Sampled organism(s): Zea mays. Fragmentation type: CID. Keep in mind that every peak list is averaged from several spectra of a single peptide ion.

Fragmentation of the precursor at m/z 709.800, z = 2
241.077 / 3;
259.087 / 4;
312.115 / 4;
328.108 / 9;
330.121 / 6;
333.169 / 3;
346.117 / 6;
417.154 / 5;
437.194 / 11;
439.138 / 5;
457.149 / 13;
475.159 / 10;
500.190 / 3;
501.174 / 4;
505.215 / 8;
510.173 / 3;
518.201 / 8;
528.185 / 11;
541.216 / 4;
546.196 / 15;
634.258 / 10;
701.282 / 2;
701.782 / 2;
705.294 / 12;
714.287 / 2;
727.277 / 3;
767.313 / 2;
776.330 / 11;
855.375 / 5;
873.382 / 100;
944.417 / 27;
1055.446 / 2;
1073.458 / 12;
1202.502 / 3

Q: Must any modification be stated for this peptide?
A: No, none to report.

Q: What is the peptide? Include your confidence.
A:
* ESEEAPAAEGDGEK (confident, 99%)

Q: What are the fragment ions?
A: 241.077 = int. EE-H2O | 259.087 = int. EE | 312.115 = int. EEA-H2O | 328.108 = b3-H2O | 330.121 = int. EEA | 333.169 = y3 | 346.117 = b3 | 417.154 = int. SEEA | 437.194 = y9++ | 457.149 = b4-H2O | 475.159 = b4 | 505.215 = y5 | 518.201 = a5 | 528.185 = b5-H2O | 541.216 = int. PAAEGD | 546.196 = b5 | 634.258 = y6 | 701.282 = prec-NH3++ | 701.782 = prec-NH3++ isotope | 705.294 = y7 | 714.287 = b7 | 767.313 = b8-H2O | 776.330 = y8 | 855.375 = y9-H2O | 873.382 = y9 | 944.417 = y10 | 1055.446 = y11-H2O | 1073.458 = y11 | 1202.502 = y12

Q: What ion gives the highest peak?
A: The peak at m/z 873.382 is the ion y9, which here means the last 9 residues (PAAEGDGEK), charge 1+.